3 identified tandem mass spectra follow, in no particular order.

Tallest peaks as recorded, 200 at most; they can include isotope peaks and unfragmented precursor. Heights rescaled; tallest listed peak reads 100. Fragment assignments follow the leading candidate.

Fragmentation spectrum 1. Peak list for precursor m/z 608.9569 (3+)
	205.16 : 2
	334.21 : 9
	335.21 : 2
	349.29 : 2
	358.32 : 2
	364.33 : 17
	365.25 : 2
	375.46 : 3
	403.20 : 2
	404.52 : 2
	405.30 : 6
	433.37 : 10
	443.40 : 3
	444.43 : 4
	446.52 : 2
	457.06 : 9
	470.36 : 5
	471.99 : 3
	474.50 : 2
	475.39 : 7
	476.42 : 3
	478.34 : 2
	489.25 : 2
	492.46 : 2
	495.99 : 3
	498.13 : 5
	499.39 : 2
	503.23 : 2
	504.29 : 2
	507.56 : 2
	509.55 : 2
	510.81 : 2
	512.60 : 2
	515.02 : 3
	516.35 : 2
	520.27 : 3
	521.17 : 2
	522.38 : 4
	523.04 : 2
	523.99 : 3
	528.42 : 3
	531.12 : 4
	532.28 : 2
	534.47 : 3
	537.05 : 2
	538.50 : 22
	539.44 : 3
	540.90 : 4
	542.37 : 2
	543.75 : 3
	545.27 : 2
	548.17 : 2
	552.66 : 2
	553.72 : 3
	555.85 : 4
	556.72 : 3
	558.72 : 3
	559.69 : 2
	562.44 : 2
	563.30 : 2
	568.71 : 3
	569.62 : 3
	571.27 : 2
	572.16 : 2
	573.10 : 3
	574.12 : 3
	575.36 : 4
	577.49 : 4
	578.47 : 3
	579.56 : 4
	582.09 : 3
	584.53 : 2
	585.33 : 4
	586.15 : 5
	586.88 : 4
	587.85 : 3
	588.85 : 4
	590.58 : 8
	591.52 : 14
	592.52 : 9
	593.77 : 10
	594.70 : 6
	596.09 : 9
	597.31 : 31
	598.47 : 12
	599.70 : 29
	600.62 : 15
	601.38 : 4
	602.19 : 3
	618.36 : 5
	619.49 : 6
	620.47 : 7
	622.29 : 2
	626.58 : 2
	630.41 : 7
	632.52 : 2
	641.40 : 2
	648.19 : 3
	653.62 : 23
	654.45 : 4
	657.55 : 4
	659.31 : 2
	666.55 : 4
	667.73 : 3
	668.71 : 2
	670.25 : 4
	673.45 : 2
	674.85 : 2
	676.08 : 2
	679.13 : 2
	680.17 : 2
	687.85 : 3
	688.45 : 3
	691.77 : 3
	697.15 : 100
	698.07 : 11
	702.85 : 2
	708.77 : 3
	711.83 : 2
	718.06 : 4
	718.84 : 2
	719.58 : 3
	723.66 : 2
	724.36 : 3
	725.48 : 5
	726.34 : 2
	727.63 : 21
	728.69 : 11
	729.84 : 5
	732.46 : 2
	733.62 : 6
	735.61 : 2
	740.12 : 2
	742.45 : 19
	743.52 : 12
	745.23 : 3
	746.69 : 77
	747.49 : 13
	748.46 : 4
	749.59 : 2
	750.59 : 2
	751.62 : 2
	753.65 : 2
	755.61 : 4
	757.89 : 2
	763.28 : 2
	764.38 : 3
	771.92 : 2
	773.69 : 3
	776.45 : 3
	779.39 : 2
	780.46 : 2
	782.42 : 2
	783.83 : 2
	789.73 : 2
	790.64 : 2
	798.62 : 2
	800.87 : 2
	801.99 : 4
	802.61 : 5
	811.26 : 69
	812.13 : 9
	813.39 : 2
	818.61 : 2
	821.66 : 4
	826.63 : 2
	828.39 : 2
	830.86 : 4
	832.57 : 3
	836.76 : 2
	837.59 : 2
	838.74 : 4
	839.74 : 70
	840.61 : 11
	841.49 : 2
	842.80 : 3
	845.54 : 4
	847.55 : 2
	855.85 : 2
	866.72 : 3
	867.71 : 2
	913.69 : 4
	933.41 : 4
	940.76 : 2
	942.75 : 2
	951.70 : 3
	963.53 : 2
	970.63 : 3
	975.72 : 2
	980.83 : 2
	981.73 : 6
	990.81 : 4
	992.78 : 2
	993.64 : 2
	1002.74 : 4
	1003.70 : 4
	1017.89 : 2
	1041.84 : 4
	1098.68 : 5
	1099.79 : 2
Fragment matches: 364.33 y6²⁺, 538.50 y9²⁺ +YGK, 653.62 y11²⁺ +TE, 697.15 y12²⁺ +S, 746.69 y13²⁺ +V, 811.26 y14²⁺ +E, 839.74 y15²⁺ +G, 205.16 b2 +FG, 334.21 b3 +E, 433.37 b4 +V, 520.27 b5 +S, 593.77 y10-H2O²⁺, 457.06 y8²⁺ or b8²⁺
Sequences that fit:
#1 FGEVSTEYGKPPGWDR: 99%

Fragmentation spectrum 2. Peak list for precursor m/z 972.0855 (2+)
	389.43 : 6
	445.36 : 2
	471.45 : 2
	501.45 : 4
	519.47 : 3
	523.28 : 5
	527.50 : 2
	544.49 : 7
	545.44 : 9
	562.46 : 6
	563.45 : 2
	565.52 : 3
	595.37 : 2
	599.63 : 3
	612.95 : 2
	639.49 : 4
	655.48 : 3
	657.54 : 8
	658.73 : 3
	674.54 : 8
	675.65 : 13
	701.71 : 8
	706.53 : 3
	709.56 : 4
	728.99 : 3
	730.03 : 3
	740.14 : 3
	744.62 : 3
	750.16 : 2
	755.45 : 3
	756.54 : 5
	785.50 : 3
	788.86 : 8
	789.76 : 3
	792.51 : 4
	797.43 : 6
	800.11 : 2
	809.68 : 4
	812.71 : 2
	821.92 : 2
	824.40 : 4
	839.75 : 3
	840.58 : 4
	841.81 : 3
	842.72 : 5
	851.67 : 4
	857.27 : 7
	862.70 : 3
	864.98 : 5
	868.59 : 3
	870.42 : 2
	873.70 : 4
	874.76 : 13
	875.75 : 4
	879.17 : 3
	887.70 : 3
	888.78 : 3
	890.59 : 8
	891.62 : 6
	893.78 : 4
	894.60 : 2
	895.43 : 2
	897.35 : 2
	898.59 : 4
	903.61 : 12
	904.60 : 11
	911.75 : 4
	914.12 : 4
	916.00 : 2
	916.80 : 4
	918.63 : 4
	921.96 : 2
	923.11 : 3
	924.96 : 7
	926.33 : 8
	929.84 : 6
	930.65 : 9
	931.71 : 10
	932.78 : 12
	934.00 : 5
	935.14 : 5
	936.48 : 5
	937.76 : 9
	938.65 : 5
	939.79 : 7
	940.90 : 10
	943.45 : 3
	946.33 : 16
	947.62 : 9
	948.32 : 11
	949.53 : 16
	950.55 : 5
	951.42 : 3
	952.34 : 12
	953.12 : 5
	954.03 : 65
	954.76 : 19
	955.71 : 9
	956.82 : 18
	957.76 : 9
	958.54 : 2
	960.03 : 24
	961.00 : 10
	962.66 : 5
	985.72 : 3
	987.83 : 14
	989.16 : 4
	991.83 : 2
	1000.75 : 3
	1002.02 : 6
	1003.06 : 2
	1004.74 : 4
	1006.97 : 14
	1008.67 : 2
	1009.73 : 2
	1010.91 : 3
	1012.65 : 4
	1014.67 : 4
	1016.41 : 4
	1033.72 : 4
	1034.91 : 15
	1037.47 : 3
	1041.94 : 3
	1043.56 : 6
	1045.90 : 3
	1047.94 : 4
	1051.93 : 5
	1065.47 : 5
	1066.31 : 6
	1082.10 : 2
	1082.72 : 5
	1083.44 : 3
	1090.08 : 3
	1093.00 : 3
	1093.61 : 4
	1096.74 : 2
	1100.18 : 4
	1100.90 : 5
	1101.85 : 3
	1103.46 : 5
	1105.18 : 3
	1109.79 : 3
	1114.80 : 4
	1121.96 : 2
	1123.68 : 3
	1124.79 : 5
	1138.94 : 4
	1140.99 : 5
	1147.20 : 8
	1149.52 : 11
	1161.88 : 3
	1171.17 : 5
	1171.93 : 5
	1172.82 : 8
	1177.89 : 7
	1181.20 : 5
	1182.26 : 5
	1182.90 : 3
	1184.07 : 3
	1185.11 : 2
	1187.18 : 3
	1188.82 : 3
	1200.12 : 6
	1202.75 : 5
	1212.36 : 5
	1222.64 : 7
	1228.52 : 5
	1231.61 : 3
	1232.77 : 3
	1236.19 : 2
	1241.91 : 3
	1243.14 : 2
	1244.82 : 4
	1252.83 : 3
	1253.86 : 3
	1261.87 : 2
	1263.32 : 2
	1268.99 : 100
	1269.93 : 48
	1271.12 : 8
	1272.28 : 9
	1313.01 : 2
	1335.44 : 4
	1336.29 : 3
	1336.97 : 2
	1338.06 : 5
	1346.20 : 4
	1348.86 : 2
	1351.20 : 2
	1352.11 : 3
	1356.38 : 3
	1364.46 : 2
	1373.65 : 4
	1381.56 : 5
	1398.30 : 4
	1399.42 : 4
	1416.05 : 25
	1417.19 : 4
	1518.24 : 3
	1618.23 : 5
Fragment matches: 389.43 y3 +TLR, 545.44 y5 +GV, 674.54 y6 +E, 874.76 y8 +SI, 987.83 y9 +L, 1100.90 y10 +L, 1171.93 y11 +A, 1268.99 y12 +P, 1416.05 y13 +F, 675.65 b6, 956.82 b9 +PAL, 1138.94 b11-H2O, 875.75 y8 13C, 957.76 b9 13C, 1101.85 y10 13C, 1417.19 y13 13C
Sequences that fit:
#1 VLITTFPALLSIEGVTLR: 99%

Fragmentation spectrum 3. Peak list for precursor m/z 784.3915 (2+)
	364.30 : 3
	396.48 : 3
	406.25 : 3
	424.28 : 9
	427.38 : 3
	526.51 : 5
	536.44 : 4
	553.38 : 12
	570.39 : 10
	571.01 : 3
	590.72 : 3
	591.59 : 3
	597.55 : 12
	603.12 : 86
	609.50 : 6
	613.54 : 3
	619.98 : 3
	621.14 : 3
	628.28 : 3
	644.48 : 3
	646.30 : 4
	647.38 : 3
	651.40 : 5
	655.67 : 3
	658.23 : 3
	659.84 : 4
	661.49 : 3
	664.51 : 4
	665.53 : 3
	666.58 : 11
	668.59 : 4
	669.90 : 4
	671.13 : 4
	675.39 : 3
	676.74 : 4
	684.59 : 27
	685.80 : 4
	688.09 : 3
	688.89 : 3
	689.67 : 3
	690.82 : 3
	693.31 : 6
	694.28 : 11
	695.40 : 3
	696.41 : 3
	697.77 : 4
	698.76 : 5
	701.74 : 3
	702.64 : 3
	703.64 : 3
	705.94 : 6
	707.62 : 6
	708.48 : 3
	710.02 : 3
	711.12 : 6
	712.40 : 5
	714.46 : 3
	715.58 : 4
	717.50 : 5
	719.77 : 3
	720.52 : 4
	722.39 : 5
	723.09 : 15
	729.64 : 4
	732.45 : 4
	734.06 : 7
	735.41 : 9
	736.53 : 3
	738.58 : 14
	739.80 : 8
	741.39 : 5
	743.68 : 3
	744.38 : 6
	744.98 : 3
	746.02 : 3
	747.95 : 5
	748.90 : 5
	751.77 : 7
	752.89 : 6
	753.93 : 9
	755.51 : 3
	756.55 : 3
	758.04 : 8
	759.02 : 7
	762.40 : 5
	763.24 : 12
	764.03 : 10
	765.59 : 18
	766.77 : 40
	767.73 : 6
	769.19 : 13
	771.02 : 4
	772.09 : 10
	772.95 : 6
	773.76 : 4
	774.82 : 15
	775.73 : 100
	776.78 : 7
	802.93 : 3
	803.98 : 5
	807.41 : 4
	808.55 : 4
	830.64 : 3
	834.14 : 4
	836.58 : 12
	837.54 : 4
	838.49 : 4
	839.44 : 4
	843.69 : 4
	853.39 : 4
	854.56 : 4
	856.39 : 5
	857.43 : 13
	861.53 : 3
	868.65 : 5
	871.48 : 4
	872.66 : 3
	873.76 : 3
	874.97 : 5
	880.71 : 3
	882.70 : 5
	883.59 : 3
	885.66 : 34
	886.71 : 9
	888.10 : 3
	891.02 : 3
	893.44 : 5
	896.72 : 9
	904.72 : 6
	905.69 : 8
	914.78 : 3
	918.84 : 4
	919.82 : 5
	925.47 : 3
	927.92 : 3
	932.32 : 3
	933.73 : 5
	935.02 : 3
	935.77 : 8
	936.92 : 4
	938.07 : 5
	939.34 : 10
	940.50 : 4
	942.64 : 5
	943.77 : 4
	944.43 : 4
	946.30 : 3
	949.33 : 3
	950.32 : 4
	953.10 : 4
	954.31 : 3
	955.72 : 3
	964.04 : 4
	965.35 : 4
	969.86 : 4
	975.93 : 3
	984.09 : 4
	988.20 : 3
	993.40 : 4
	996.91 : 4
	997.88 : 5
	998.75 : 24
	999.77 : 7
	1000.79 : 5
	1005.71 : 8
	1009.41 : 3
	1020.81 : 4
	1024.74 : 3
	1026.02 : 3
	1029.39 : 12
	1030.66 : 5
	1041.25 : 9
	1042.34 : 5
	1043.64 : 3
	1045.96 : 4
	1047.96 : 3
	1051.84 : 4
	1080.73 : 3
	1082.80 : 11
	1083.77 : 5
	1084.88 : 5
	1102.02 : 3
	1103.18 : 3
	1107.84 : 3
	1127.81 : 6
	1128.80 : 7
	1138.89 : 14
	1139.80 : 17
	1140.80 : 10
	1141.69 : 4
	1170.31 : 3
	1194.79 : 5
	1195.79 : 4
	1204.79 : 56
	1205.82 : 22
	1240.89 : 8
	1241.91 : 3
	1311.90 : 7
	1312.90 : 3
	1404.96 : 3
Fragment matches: 536.44 y4, 738.58 y6 +SD, 885.66 y7 +F, 998.75 y8 +I, 570.39 b5, 830.64 b7 +IF, 424.28 b4-NH3, 553.38 b5-NH3, 666.58 b6-NH3, 775.73 precursor-H2O²⁺, 886.71 y7 13C, 999.77 y8 13C
Sequences that fit:
#1 QQALEIFSDNQFK: 99%

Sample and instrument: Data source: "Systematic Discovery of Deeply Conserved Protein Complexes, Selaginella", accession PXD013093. Sampled organism(s): Selaginella moellendorffii. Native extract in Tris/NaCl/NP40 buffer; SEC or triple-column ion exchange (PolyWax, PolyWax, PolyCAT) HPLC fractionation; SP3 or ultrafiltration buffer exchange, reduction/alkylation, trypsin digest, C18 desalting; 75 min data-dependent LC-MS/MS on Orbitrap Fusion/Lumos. Proteolytic enzyme: trypsin. Spectra from Orbitrap Fusion Lumos. Fragments were measured at unit resolution, so match them within 0.5 m/z.